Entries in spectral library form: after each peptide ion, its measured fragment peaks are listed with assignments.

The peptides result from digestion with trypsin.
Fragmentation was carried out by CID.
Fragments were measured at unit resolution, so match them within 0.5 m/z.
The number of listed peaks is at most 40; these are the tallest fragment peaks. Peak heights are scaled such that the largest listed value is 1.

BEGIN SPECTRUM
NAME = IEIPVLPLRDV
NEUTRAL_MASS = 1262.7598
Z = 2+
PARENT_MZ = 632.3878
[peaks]
215.2(0.098) [a2]  243.0(0.160) [b2]  356.2(0.088) [b3]  454.8(0.150) [y8²⁺]  477.7(0.065)  485.2(0.081) [y4-NH3]
504.2(0.080)  511.5(0.215) [y9²⁺]  532.1(0.046)  552.4(0.070) [b5]  561.5(0.051)  563.2(0.049)
568.4(0.057)  570.3(0.052)  572.2(0.073)  573.2(0.069)  575.4(0.049)  578.3(0.053)
579.3(0.052)  584.1(0.057)  585.9(0.070)  586.6(0.093)  592.5(0.049)  596.3(0.134)
597.4(0.195)  599.4(0.202) [y5]  608.0(0.060)  612.2(0.082)  613.3(0.088)  614.3(1.000)
615.6(0.368)  623.1(0.161)  623.9(0.188)  644.5(0.049)  665.5(0.097) [b6]  712.7(0.090) [y6]
715.1(0.052)  908.6(0.690) [y8]  909.8(0.197) [y8 isotope]  916.9(0.050)
END SPECTRUM
Estimated confidence: near certain